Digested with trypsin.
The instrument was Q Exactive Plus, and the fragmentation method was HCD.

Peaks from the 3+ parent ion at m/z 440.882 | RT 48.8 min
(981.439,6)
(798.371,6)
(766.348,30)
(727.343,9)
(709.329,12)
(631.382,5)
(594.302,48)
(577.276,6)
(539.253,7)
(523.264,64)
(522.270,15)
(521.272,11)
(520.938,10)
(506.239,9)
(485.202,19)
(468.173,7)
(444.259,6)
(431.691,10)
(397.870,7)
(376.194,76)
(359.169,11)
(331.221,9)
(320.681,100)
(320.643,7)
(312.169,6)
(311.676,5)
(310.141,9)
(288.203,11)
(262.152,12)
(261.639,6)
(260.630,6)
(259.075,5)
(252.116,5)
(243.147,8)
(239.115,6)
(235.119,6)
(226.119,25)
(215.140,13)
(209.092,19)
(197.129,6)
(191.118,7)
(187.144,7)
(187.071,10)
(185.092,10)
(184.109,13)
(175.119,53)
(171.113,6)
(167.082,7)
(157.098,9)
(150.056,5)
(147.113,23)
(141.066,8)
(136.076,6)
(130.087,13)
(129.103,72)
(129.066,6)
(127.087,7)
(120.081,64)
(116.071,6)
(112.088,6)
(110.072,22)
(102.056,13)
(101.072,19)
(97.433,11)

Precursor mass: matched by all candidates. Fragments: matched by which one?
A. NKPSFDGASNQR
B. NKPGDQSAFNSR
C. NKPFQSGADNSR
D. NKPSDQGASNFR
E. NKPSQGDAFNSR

Choose E, NKPSQGDAFNSR.

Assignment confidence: firm
What each peak is: 101.07 is immonium Q | 112.09 is immonium R-NH3 | 120.08 is immonium F | 157.10 is PS-CO internal | 167.08 is PS-H2O internal | 175.12 is y1 | 185.09 is PS internal | 187.07 is DA internal | 226.12 is b2-NH3 | 243.15 is b2 | 262.15 is y2 | 359.17 is y3-NH3 | 376.19 is y3 | 485.20 is PSQGD internal | 506.24 is y4-NH3 | 523.26 is y4 | 577.28 is y5-NH3 | 594.30 is y5 | 709.33 is y6 | 727.34 is b7 | 766.35 is y7 | 798.37 is b8 | 981.44 is y9